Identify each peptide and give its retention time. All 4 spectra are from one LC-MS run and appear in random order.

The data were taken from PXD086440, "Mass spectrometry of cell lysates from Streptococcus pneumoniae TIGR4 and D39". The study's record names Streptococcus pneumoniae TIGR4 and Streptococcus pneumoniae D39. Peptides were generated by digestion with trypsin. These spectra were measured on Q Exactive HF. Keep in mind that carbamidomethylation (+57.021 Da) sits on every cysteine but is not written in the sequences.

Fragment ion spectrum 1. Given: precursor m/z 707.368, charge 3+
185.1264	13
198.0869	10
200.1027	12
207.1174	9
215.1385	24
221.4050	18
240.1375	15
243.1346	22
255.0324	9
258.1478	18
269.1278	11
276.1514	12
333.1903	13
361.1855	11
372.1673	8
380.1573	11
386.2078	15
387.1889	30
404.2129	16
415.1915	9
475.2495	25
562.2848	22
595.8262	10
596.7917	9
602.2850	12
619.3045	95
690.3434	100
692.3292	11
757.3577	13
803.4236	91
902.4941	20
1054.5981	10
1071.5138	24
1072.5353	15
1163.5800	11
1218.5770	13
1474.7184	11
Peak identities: 276.1514 y2+, 404.2129 y3+, 475.2495 y4+, 562.2848 y5+, 619.3045 y6+, 690.3434 y7+, 803.4236 y8+, 902.4941 y9+, 243.1346 b2+, 757.3577 b6+, 1071.5138 b10+, 1218.5770 b11+, 258.1478 y2-H2O+, 386.2078 y3-H2O+, 387.1889 y3-NH3+, 602.2850 y6-NH3+, 215.1385 a2+, 185.1264 int LA, 200.1027 int AQ, 361.1855 int VGGF
Match: IEEKEQTVGGFVLAGSAQEK [very high]
Elution time: 62.2 minutes

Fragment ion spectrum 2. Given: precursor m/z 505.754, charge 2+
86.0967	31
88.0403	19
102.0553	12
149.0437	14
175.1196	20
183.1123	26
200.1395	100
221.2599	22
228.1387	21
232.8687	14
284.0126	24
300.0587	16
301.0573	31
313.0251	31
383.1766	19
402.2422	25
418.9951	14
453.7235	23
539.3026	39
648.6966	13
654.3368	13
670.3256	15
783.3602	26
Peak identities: 175.1196 y1+, 402.2422 y3+, 539.3026 y4+, 654.3368 y5+, 783.3602 y6+, 228.1387 b2+, 200.1395 a2+, 86.0967 L/I immonium, 88.0403 D immonium, 102.0553 E immonium
Match: NLEDHNIR [very high]
Elution time: 29.4 minutes

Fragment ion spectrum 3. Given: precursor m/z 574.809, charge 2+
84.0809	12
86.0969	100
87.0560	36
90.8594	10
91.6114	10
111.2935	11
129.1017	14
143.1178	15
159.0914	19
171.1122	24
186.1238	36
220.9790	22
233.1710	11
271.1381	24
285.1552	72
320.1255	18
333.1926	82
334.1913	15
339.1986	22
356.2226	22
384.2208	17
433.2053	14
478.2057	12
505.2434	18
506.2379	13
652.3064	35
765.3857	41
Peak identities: 333.1926 y2+, 505.2434 y4+, 652.3064 y5+, 765.3857 y6+, 171.1122 b2+, 285.1552 b3+, 384.2208 b4+, 129.1017 y1-H2O+, 143.1178 a2+, 271.1381 int GNV, 320.1255 int FGD, 433.2053 int LFGD, 84.0809 K-NH3 immonium, 86.0969 L/I immonium, 87.0560 N immonium, 159.0914 W immonium
Match: LGNVLFGDWK [very high]
Elution time: 75.7 minutes

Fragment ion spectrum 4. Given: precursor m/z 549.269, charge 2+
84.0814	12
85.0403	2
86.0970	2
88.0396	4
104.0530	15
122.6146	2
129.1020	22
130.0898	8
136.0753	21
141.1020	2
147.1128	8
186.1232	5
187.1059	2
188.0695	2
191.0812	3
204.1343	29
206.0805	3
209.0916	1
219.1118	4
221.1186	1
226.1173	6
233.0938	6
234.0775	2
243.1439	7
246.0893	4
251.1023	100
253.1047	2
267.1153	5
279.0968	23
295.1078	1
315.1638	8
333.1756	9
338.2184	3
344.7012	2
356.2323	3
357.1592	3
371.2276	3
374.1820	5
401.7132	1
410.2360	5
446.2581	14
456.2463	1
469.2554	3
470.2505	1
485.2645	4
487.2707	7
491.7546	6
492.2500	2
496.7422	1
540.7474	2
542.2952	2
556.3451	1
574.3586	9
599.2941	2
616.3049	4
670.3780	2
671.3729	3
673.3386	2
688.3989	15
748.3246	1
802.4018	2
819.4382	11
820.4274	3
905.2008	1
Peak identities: 147.1128 y1+, 204.1343 y2+, 333.1756 y3+, 446.2581 y4+, 574.3586 y5+, 688.3989 y6+, 344.7012 y6++, 819.4382 y7+, 491.7546 y8++, 279.0968 b2+, 129.1020 y1-H2O+, 186.1232 y2-H2O+, 187.1059 y2-NH3+, 315.1638 y3-H2O+, 556.3451 y5-H2O+, 671.3729 y6-NH3+, 401.7132 y7-NH3++, 374.1820 b6-H2O++, 88.0396 a1+, 251.1023 a2+, 243.1439 int NK, 246.0893 int MN, 371.2276 int KLE, 487.2707 int MNKL, 84.0814 K-NH3 immonium, 86.0970 L/I immonium, 104.0530 M immonium, 136.0753 Y immonium
Match: DYMNKLEGK [very high]
Elution time: 44.2 minutes